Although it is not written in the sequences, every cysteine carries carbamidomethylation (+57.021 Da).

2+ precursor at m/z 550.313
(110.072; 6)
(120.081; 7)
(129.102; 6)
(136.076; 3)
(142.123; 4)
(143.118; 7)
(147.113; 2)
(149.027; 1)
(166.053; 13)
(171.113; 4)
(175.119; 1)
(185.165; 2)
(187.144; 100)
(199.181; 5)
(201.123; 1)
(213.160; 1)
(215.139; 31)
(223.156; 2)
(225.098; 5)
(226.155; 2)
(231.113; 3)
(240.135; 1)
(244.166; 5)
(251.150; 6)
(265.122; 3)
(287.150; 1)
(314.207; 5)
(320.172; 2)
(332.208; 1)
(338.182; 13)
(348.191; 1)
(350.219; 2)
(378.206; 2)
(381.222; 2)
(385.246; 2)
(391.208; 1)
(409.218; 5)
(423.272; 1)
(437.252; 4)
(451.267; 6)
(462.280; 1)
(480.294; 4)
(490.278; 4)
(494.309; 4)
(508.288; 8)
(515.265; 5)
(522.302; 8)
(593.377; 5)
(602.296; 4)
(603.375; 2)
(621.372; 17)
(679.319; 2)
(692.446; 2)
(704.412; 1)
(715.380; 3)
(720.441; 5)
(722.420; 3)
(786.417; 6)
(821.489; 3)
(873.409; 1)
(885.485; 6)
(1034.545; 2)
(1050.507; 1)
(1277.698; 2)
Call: TIVALSHLVM[Oxidation]
Chance of being right: 99%
Monoisotopic mass: 1098.6107 Da
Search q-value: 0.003
Residues whose order the peaks leave open: T1-I2
Peak labels: {"166.053": "y(1)+", "265.122": "y(2)+", "378.206": "y(3)+", "515.265": "y(4)+", "602.296": "y(5)+", "715.380": "y(6)+", "786.417": "y(7)+", "885.485": "y(8)+", "215.139": "b(2)+", "314.207": "b(3)+", "385.246": "b(4)+", "722.420": "b(7)+", "201.123": "y(2)-CH4SO+", "451.267": "y(4)-CH4SO+", "821.489": "y(8)-CH4SO+", "704.412": "b(7)-H2O+", "187.144": "a(2)+", "143.118": "int VA-CO", "171.113": "int VA", "185.165": "int IV-CO", "213.160": "int IV", "223.156": "int HL-CO", "225.098": "int SH", "251.150": "int HL", "320.172": "int LSH-H2O", "338.182": "int LSH", "350.219": "int HLV", "409.218": "int ALSH", "437.252": "int SHLV", "110.072": "Imm-H"}

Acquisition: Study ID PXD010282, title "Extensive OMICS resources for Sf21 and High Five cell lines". Organisms in this study: Spodoptera frugiperda and Trichoplusia ni. Sample conditions: strain: Sf21; material: cells; extract: tryptic peptides, high pH reversed-phase prefractionated; method: MaxQuant Andromeda peak list, HCD FTMS. Digestion was done with trypsin. These are deconvoluted peaks, so an ion of higher charge, the precursor included, can appear at its 1+ m/z.